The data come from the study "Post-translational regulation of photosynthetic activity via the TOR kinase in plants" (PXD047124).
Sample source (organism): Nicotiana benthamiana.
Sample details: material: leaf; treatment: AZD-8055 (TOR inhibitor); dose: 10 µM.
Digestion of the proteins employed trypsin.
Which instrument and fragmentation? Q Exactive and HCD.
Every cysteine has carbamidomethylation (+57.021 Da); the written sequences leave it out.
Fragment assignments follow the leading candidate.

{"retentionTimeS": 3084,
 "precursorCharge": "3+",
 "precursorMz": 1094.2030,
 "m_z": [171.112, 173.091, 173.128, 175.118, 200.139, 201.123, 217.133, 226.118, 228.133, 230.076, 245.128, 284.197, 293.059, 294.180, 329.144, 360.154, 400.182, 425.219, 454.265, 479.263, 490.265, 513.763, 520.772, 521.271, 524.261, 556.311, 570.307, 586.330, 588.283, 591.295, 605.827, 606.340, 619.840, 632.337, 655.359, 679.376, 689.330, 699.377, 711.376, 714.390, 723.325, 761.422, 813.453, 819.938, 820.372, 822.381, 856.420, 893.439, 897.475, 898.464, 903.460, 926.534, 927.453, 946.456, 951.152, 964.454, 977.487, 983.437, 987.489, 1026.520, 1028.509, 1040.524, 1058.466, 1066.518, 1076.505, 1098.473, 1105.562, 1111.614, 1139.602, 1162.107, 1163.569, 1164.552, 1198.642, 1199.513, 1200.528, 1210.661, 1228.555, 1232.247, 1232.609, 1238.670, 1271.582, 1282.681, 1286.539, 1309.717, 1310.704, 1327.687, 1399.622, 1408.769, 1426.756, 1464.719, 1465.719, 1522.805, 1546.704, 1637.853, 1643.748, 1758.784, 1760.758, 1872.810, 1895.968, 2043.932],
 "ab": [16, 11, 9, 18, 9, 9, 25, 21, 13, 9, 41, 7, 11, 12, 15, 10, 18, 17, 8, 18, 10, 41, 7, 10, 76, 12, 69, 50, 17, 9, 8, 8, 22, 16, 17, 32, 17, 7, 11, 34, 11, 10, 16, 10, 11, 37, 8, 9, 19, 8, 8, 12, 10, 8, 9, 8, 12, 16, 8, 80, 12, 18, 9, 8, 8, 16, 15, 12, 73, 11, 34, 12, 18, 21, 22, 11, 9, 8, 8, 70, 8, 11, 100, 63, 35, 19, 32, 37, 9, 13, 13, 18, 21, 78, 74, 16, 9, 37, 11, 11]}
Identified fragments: 294.18 y2; 425.22 y3; 588.28 y4; 689.33 y5; 820.37 y6; 983.44 y7; 1098.47 y8; 1199.51 y9; 1286.54 y10; 1399.62 y11; 1546.70 y12; 1643.75 y13; 822.38 y13++; 1758.78 y14; 1872.81 y15; 171.11 b2; 284.20 b3; 897.48 b8; 1026.52 b9; 513.76 b9++; 1139.60 b10; 570.31 b10++; 1238.67 b11; 619.84 b11++; 1309.72 b12; 655.36 b12++; 1408.77 b13; 1522.81 b14; 1637.85 b15; 1111.61 a10; 173.13 internal-IS-CO; 201.12 internal-IS; 217.13 internal-PF-CO; 230.08 internal-ND; 245.13 internal-PF; 329.14 internal-VND; 360.15 internal-DPF; 400.18 internal-AVND
Suggested sequence: VALQRDDVELVAVNDPFISTDYMTYMFK (confident)
Molecular formula: C148H226N34O46S2
Calculated monoisotopic mass: 3279.5832 Da
Matched intensity: 58%
Backbone bonds with an ion: 21 of 27
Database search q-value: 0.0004